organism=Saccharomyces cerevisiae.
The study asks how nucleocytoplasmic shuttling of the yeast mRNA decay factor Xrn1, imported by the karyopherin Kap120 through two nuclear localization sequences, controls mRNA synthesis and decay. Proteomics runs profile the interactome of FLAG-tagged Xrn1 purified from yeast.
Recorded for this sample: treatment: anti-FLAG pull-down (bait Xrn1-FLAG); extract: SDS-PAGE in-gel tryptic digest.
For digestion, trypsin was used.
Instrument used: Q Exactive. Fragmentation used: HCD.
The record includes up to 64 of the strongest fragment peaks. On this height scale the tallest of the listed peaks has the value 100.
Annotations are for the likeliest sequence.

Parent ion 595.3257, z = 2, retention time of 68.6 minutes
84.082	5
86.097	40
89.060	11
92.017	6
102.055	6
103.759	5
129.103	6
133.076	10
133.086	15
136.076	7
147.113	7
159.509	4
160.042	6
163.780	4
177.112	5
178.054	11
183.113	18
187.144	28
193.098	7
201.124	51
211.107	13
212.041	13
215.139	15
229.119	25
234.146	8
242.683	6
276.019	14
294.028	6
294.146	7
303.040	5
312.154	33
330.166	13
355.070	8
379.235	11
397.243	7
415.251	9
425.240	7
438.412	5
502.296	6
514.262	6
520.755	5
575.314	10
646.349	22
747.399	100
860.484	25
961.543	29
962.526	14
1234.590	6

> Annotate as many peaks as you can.
147.113: y1+ | 234.146: y2+ | 575.314: y5+ | 646.349: y6+ | 747.399: y7+ | 860.484: y8+ | 961.543: y9+ | 229.119: b2+ | 330.166: b3+ | 129.103: y1-H2O+ | 211.107: b2-H2O+ | 312.154: b3-H2O+ | 425.240: b4-H2O+ | 102.055: a1+ | 201.124: a2+ | 187.144: TI-CO internal | 215.139: TI internal | 84.082: imm(K-NH3) | 86.097: imm(L/I)

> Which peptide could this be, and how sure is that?
  EVTITANNLSK (confidence 0.99)

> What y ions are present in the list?
y1, y2, y5, y6, y7, y8 and y9.

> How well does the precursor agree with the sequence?
The computed m/z is 595.3248; the error is therefore +1.5 ppm.

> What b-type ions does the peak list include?
b2 and b3.